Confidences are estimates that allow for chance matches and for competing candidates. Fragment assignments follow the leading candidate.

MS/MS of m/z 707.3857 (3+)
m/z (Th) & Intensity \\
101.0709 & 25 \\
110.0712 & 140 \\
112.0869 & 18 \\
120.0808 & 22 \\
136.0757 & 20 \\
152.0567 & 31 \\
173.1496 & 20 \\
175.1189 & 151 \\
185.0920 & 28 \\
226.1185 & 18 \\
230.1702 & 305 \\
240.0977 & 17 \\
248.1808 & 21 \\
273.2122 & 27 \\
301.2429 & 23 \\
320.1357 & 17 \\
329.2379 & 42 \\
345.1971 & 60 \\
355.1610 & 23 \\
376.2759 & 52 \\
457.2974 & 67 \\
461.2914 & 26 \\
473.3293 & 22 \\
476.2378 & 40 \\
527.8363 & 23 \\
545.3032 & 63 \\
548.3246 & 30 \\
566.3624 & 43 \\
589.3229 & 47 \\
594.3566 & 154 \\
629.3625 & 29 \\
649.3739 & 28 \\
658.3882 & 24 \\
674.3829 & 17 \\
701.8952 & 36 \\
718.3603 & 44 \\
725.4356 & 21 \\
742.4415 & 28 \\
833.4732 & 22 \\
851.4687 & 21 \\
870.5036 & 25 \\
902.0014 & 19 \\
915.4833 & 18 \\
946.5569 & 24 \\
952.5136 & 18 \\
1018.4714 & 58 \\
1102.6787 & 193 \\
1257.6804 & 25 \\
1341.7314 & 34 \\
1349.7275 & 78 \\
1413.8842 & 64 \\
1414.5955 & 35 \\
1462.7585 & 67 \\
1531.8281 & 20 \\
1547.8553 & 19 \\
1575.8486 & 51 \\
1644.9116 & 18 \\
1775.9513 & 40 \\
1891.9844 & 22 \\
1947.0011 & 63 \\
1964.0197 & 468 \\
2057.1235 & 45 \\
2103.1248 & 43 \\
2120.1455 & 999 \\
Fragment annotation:
175.1189	y1
545.3032	y5
658.3882	y6
1102.6787	y8
701.8952	y11++
1531.8281	y12
1644.9116	y13
1775.9513	y14
345.1971	b1
476.2378	b2
589.3229	b3
718.3603	b4
1018.4714	b7
1462.7585	b9
1575.8486	b10
1547.8553	a10
2120.1455	precursor
101.0709	immonium Q
112.0869	immonium R-NH3
230.1702	tag ion
Peptide: [TMT6plex]-DMLEGQDSK[TMT6plex]LPSSVR (prob. 99%)
Explained intensity: 53% | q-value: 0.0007 | Protein match: WD repeat-containing protein 37 (WDR37, Q9Y2I8) | Position in protein: 41-55 | Order not shown by the fragments: G5-D7, S8-K9, P11-V14

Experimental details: The sample analysed here came from Homo sapiens. The sample: material: esophageal biopsy; multiplexed: Barrett's esophagus, paired adjacent normal and non-Barrett's control biopsies. The proteins underwent trypsin digestion. The mass spectrometer used for acquisition was Q Exactive HF-X. Multiply charged fragments may be listed at their singly charged m/z, since the data were charge-deconvoluted.